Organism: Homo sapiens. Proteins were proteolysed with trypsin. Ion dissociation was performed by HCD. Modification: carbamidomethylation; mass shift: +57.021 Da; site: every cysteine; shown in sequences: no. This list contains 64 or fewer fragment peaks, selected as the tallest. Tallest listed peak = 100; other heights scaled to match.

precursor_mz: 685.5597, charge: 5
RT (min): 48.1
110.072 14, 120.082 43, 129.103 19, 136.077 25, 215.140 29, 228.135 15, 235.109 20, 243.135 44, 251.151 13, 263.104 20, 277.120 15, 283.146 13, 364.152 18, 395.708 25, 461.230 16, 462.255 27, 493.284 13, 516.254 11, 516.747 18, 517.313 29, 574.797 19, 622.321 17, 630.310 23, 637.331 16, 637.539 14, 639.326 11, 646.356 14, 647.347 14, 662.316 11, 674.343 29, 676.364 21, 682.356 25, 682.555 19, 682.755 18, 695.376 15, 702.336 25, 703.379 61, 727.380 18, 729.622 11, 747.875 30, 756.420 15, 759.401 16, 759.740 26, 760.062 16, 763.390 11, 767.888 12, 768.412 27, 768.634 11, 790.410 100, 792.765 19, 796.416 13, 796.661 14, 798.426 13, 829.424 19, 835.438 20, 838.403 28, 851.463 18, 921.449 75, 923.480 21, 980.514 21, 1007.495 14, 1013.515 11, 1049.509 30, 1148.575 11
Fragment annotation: 110.072 = immonium H, 120.082 = immonium F, 129.103 = y1-H2O+, 136.077 = immonium Y, 215.140 = a2+, 228.135 = QV internal, 235.109 = DF-CO internal, 243.135 = b2+, 251.151 = LH internal, 263.104 = DF internal, 364.152 = TDF internal, 395.708 = y7++, 461.230 = y8++, 493.284 = b4+, 516.254 = y9-H2O++, 516.747 = y9-NH3++, 517.313 = y4+, 574.797 = y10++, 622.321 = b5+, 630.310 = y11-NH3++, 646.356 = y5+, 674.343 = y12++, 703.379 = y6+, 747.875 = y13++, 759.401 = b19+++, 759.740 = b19+++ isotope, 763.390 = b13++, 790.410 = y7+, 838.403 = b7+, 921.449 = y8+, 1049.509 = y9+, 1148.575 = y10+
Top hit: IELHETDFNGQKLKLYFAQVQMSGEVRDK
Certainty: firm
Other possibilities: none
Formula: C152H239N41O47S
Calculated mass: 3422.7293 Da
Precursor mass error: +9.6 ppm
Explained intensity: 62%
Bond coverage: 14 of 28
From protein: Calcipressin-3 (RCAN3, Q9UKA8)
Residues: 105-133
Protein's organism: Homo sapiens
Neutral mass: 3422.762 Da
Order taken from the database: I1-E2, L3-H4, T6-D7, F8-L13, K14-Y16, A18-Q19, V26-K29